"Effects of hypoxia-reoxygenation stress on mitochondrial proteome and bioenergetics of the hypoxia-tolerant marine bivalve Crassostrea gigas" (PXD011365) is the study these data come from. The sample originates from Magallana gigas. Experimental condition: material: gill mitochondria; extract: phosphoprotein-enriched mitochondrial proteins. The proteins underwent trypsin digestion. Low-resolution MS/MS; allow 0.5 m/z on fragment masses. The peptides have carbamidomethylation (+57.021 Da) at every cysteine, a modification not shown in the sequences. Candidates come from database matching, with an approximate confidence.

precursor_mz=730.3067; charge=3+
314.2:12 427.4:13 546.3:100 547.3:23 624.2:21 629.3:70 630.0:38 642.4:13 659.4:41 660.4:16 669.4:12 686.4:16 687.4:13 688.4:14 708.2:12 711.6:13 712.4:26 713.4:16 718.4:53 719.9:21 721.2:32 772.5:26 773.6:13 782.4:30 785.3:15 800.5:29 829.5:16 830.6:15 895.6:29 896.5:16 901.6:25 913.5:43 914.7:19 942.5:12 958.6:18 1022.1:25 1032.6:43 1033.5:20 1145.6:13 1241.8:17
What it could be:
  QTLWNWIDQDCSGDYCK [90%]
Chemical formula: C94H133N25O32S2 | Theoretical neutral mass: 2187.8990 Da | Explained intensity: 9% | Cleavages seen: 3 of 16 | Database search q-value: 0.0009
Fragment assignments:
* 1022.1 = b16²⁺ or y16-H2O²⁺
* 624.2 = y10²⁺ or y5-H2O
* 829.5 = b6
* 642.4 = y5
* 942.5 = b7